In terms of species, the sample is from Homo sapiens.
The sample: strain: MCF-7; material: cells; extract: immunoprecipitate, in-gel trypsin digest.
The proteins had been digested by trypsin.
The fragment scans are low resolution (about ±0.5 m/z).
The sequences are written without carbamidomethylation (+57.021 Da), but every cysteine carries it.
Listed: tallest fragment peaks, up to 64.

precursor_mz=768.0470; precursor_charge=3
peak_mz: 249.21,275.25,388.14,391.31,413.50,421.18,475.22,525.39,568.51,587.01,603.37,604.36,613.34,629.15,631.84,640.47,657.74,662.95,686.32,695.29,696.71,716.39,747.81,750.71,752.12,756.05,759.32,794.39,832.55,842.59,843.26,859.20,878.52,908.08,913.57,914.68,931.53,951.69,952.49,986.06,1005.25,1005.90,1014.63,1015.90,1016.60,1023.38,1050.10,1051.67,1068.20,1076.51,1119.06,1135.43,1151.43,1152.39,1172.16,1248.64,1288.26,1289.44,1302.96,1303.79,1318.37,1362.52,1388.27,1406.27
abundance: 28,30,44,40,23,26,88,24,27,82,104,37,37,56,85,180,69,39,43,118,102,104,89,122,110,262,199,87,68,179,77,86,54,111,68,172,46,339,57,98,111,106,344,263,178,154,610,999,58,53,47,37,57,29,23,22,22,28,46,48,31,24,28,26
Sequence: AEAESMYQIKYEE[Methyl]LQSLAGK
Posterior probability: 75%
Alternative assignments: AEAESMYQIKYE[Methyl]ELQSLAGK - 15%
Protein match: Keratin, type II cytoskeletal 8 (KRT8, P05787)
Residues: 276-295
Observed mass: 2301.119 Da
Annotated peaks, taking the likeliest candidate:
275.25  y3
388.14  y4
475.22  y5
603.37  y6
716.39  y7
859.20  y8
640.47  y11^2
696.71  y12^2
842.59  y14^2
908.08  y15^2
951.69  y16^2
1015.90  y17^2
1051.67  y18^2
1023.38  b9
657.74  b11^2
914.68  b15^2
1014.63  b17^2
1050.10  b18^2
752.12  y13-H2O^2
631.84  y11-NH3^2 or y11-H2O^2
1005.25  b9-H2O or b17-H2O^2
604.36  y6 iso1